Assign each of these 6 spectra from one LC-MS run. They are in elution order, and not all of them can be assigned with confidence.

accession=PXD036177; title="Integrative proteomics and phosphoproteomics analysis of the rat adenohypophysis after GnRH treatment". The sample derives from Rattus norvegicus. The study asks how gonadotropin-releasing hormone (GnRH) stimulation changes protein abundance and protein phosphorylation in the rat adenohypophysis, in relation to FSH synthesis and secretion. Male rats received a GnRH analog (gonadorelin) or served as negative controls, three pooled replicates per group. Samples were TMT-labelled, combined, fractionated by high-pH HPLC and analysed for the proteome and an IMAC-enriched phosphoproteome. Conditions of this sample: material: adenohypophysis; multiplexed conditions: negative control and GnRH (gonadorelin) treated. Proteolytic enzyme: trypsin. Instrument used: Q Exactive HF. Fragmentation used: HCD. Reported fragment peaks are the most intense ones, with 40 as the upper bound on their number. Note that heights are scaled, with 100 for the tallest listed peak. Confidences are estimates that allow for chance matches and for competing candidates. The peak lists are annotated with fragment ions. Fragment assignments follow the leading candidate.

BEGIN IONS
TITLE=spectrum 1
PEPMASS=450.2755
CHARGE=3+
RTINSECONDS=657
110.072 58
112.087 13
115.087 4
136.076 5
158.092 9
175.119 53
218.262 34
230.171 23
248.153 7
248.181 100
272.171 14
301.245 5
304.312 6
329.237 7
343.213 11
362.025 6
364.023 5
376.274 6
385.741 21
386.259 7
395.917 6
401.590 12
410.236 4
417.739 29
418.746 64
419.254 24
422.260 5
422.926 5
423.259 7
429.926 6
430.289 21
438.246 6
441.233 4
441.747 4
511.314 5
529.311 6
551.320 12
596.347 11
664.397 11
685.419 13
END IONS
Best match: unidentified

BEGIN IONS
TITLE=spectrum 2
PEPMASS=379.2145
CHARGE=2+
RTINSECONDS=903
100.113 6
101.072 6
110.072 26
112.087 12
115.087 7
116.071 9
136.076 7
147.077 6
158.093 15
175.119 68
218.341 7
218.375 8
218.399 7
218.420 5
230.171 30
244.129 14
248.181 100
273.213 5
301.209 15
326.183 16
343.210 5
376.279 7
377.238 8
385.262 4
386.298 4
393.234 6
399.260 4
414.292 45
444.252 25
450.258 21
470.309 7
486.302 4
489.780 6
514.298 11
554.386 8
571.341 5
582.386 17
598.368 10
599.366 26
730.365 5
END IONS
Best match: none found

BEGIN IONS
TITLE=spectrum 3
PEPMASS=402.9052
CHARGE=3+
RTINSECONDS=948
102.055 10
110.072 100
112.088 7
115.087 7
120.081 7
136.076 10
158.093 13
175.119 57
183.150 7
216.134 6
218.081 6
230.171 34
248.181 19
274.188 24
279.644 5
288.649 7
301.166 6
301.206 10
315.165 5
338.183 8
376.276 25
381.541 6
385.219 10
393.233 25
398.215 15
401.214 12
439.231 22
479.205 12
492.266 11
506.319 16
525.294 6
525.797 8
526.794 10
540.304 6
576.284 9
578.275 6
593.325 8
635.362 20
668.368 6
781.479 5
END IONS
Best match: unassigned

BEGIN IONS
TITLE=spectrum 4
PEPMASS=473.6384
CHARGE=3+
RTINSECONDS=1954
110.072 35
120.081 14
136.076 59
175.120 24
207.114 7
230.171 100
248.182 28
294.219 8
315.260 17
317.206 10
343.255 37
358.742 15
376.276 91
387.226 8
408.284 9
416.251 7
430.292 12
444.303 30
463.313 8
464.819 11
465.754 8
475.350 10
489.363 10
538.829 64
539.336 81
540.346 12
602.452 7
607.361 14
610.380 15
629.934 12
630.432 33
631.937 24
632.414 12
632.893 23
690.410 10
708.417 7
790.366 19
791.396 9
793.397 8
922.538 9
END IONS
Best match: unidentified

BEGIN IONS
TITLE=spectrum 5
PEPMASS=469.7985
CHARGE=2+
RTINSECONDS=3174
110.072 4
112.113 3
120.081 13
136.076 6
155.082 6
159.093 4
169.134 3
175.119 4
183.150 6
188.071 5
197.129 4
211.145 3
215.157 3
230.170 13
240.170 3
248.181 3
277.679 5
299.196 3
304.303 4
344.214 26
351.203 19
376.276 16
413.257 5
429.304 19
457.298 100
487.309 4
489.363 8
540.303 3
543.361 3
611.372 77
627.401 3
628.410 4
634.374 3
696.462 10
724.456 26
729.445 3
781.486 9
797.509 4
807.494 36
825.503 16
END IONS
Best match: unidentified

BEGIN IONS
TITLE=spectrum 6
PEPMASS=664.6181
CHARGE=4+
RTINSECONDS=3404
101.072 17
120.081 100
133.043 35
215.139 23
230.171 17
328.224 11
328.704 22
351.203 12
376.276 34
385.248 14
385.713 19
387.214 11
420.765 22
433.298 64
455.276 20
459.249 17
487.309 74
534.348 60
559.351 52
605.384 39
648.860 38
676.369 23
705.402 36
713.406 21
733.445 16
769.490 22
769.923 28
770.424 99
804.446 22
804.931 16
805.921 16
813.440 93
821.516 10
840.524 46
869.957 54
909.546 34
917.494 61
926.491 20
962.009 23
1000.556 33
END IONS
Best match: none found